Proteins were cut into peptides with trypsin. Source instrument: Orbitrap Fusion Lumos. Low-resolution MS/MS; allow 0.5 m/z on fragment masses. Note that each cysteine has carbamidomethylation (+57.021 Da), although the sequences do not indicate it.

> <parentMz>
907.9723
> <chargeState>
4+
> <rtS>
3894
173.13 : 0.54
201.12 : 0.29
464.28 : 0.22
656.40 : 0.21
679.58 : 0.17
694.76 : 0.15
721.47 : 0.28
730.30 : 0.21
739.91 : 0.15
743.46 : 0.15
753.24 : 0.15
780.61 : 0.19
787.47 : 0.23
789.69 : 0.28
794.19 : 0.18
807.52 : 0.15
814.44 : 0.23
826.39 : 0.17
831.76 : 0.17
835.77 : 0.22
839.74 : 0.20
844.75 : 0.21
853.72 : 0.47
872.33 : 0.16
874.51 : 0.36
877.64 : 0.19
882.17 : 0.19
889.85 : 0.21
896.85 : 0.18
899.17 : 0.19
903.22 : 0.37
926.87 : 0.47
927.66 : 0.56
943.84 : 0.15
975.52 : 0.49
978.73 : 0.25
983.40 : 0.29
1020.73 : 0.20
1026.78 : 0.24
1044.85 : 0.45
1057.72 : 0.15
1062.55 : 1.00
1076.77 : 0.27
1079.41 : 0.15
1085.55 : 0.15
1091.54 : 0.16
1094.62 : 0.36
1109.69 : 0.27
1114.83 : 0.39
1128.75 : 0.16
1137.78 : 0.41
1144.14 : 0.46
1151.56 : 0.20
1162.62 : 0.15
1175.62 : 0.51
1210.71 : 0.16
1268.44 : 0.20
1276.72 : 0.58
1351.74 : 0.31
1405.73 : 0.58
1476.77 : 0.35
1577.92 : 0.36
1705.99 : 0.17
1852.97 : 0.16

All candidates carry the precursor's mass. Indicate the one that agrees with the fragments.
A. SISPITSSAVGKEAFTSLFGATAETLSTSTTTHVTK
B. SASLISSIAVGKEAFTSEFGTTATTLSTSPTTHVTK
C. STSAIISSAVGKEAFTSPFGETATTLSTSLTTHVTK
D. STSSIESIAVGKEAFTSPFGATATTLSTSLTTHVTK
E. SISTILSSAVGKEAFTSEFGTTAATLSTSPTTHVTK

A. Match counts for b and y ions: 26 for A, 5 for B, 4 for C, 5 for D and 8 for E.

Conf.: 99%
Annotation: {"y10": 1062.55, "y12": 1276.72, "y13": 1405.73, "a2": 173.13, "y11": 1175.62, "y9": 975.52, "y17++": 853.72, "y18++": 926.87, "y31+++": 1044.85, "y33+++": 1114.83, "y15": 1577.92, "y8": 874.51, "y14": 1476.77, "b2": 201.12, "y19++": 983.40, "y15++": 789.69, "b21++": 1026.78, "y7": 787.47, "y22++": 1151.56, "b9-H2O": 826.39, "y17 or y34-H2O++": 1705.99, "b12": 1128.75, "y18": 1852.97}